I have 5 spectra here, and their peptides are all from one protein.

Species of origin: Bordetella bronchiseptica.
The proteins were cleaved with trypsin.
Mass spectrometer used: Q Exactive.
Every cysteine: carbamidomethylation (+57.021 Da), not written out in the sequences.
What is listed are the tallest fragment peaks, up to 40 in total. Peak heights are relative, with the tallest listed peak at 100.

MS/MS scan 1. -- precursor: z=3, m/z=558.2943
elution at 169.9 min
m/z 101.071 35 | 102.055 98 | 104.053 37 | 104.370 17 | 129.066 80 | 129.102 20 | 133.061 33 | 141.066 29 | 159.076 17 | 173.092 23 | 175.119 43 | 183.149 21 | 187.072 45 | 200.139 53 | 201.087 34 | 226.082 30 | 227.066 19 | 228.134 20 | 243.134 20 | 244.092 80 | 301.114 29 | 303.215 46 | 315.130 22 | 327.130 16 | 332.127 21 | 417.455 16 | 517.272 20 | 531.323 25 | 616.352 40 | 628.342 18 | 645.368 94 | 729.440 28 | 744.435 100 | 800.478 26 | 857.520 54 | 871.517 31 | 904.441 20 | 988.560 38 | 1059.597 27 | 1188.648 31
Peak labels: 303.215 [y2], 531.323 [y4], 645.368 [y5], 744.435 [y6], 857.520 [y7], 988.560 [y8], 1059.597 [y9], 1188.648 [y10], 129.066 [b2], 129.102 [y1-H2O], 628.342 [y5-NH3], 101.071 [a2], 159.076 [internal-GE-CO], 173.092 [internal-EA-CO], 187.072 [internal-GE], 200.139 [internal-NI-CO], 201.087 [internal-EA], 226.082 [internal-EN-H2O], 228.134 [internal-NI], 243.134 [internal-IE], 244.092 [internal-EN], 301.114 [internal-GEN], 332.127 [internal-EAM], 102.055 [Imm-E], 104.053 [Imm-M]
Leading candidate: AGENIEAMIVNIDRK
Confidence: 99%

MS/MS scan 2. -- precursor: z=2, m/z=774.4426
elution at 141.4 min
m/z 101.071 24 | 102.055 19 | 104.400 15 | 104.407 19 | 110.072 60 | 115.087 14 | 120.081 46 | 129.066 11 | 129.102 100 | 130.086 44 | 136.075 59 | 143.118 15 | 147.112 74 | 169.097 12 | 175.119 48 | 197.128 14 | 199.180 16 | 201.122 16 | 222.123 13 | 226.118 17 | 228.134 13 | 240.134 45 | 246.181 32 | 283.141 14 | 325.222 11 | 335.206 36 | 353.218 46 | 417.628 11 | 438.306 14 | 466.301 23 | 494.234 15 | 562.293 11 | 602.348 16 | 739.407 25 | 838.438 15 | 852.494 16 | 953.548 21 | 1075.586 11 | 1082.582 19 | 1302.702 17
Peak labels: 147.112 [y1], 246.181 [y2], 602.348 [y6], 739.407 [y7], 852.494 [y8], 953.548 [y9], 1082.582 [y10], 240.134 [b2], 353.218 [b3], 466.301 [b4], 1075.586 [b9], 1302.702 [b12], 129.102 [y1-H2O], 130.086 [y1-NH3], 222.123 [b2-H2O], 335.206 [b3-H2O], 325.222 [a3], 438.306 [a4], 129.066 [internal-GA], 228.134 [internal-GAV], 101.071 [Imm-Q], 102.055 [Imm-E], 110.072 [Imm-H]
Leading candidate: [Gln->pyro-Glu]-QKLLETLHEGAVVK
Confidence: 99%

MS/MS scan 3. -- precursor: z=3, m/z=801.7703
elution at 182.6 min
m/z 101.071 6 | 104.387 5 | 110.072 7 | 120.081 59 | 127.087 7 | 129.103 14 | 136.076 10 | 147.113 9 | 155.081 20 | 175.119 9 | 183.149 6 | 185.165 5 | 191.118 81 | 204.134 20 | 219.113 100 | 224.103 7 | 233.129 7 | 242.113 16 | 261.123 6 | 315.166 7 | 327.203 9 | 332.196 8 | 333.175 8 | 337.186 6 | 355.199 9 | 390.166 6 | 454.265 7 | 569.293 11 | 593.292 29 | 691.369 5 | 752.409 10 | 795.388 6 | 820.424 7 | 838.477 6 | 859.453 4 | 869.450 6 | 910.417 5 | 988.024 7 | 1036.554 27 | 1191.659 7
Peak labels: 147.113 [y1], 204.134 [y2], 333.175 [y3], 593.292 [y5], 795.388 [y7], 910.417 [y8], 569.293 [y10^2], 752.409 [y13^2], 859.453 [y15^2], 988.024 [y18^2], 1036.554 [y19^2], 691.369 [y19^3], 219.113 [b2], 332.196 [b3], 129.103 [y1-H2O], 315.166 [y3-H2O], 191.118 [a2], 127.087 [internal-PG-CO], 155.081 [internal-PG], 224.103 [internal-PGS-H2O], 233.129 [internal-PY-CO], 242.113 [internal-PGS], 261.123 [internal-PY], 355.199 [internal-LPGS], 390.166 [internal-PYE], 454.265 [internal-PGSLV], 120.081 [Imm-F], 136.076 [Imm-Y]
Leading candidate: AFLPGSLVDLRPVKDTTPYEGK
Confidence: 99%

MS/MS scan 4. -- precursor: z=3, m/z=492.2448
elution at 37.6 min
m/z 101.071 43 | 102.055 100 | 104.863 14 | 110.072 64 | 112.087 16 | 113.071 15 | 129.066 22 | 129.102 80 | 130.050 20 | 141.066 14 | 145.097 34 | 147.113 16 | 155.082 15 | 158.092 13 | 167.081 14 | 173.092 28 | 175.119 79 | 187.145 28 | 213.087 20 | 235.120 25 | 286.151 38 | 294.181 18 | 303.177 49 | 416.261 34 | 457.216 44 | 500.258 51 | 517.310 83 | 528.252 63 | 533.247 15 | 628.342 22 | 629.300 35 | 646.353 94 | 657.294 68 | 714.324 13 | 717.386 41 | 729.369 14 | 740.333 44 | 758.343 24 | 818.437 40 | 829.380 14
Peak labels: 175.119 [y1], 303.177 [y2], 416.261 [y3], 517.310 [y4], 646.353 [y5], 717.386 [y6], 818.437 [y7], 457.216 [b4], 528.252 [b5], 657.294 [b6], 758.343 [b7], 829.380 [b8], 158.092 [y1-NH3], 286.151 [y2-NH3], 628.342 [y5-H2O], 740.333 [b7-H2O], 500.258 [a5], 629.300 [a6], 145.097 [internal-TA-CO], 155.082 [internal-TA-H2O], 173.092 [internal-TA], 101.071 [Imm-Q], 102.055 [Imm-E], 112.087 [Imm-R-NH3]
Leading candidate: ARDNAETAETIQR
Confidence: 99%

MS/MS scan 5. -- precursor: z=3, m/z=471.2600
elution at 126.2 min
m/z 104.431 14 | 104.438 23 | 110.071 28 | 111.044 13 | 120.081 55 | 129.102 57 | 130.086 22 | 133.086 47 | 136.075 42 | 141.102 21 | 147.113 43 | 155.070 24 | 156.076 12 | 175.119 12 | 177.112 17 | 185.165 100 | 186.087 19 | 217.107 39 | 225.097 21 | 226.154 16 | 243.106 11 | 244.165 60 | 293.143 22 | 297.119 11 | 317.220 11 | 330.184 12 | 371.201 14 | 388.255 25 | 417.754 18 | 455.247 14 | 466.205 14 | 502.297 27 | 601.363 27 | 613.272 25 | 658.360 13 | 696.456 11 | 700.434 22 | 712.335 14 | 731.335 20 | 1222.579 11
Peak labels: 147.113 [y1], 317.220 [y3], 388.255 [y4], 502.297 [y5], 601.363 [y6], 700.434 [y7], 466.205 [b4], 613.272 [b5], 712.335 [b6], 129.102 [y1-H2O], 130.086 [y1-NH3], 110.071 [Imm-H], 120.081 [Imm-F]
Leading candidate: VDHNFVVVNAGLK
Confidence: 99%

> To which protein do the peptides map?
30S ribosomal protein S1 (rpsA, A0ABR4RBB5).

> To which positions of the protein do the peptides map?
VDHNFVVVNAGLK (41-53), AFLPGSLVDLRPVKDTTPYEGK (139-160), QKLLETLHEGAVVK (193-206), AGENIEAMIVNIDRK (507-521), ARDNAETAETIQR (531-543).

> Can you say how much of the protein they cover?
13% of the protein: 77 of 571 residues.